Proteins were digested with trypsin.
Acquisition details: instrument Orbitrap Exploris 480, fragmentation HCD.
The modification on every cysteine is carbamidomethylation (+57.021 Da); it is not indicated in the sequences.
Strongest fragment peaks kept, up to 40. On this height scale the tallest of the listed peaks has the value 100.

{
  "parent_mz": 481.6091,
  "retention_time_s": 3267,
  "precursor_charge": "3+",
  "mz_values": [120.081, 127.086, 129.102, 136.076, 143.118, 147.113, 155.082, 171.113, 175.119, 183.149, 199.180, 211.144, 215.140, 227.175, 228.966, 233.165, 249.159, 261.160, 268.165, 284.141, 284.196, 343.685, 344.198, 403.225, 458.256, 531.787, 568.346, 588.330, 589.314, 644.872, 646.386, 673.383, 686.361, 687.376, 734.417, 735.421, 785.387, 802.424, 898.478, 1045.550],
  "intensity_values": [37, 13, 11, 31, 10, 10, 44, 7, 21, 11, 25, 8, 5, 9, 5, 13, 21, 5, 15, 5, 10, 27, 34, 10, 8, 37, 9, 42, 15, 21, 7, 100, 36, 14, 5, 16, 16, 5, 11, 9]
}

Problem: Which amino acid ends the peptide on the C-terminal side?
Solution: That is arginine (R).

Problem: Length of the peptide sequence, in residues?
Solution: Its length is 12 residues.

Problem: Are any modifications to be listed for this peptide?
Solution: Modifications to report: none.

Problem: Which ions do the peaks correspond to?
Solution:
y1	175.119
y5 2+	344.198
y6	802.424
y7 2+	458.256
y8 2+	531.787
y9 2+	588.330
y10 2+	644.872
y11 2+	673.383
b2	155.082
b3	268.165
y6-NH3	785.387
y7-NH3	898.478
y8-NH3	1045.550
a2	127.086
int(GL-CO)	143.118
int(GL)	171.113
int(LL-CO)	199.180
int(LL)	227.175
int(LF-CO)	233.165
int(LF)	261.160
int(GLL)	284.196
F immonium	120.081

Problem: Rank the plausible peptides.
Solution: PGLLFIDEINRR
Confidence in the match: very strong, 99%

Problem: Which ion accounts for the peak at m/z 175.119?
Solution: The peak at m/z 175.119 belongs to y1, i.e. the last residue (R), charge 1+.

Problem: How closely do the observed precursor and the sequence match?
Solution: Theoretical m/z 481.6087; mass error +0.9 ppm.

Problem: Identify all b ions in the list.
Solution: b2 and b3.

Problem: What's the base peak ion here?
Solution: What appears at m/z 673.383 is y11 2+, namely the last 11 residues (GLLFIDEINRR), charge 2+.